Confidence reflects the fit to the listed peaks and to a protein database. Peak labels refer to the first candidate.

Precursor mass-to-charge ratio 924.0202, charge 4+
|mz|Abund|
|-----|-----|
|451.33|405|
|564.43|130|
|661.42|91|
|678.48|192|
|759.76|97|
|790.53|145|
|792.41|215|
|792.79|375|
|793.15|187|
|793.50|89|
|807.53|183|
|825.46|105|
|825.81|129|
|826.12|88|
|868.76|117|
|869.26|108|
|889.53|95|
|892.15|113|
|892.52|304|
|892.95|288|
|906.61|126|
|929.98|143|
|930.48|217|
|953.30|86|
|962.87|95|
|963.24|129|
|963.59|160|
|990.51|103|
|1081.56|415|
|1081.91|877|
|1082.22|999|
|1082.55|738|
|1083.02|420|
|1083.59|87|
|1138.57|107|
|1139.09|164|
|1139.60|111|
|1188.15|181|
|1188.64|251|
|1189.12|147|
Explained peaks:
* 1082.22 = b19++
* 451.33 = y1
* 930.48 = b16++
* 678.48 = y3
* 807.53 = y4
* 1188.15 = b21++
* 1139.09 = b20++
* 790.53 = y4-NH3
* 564.43 = y2
* 906.61 = y5
* 889.53 = y5-NH3
* 661.42 = y3-NH3
Proposed sequence: [TMTpro]-TLSTIATSTDAASVVHSTDLVVEAIVENLK[TMTpro]
Certainty: highly likely
Not ruled out: n/a
Modified residues: a TMTpro tag on the N-terminus and a TMTpro tag on K30; Theoretical neutral mass: 3692.0381 Da; Precursor error: +3.7 ppm; Intensity explained: 32%; Protein's organism: Homo sapiens; Neutral mass: 3692.052 Da; Stretches of unproven order: T1-H16, S17-D19, V22-I25

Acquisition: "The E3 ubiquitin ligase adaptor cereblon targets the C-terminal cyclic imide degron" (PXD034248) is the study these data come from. Sample: Homo sapiens. For digestion, trypsin was used. Fragmentation type: CID. MS2 resolution: low (0.5 m/z tolerance).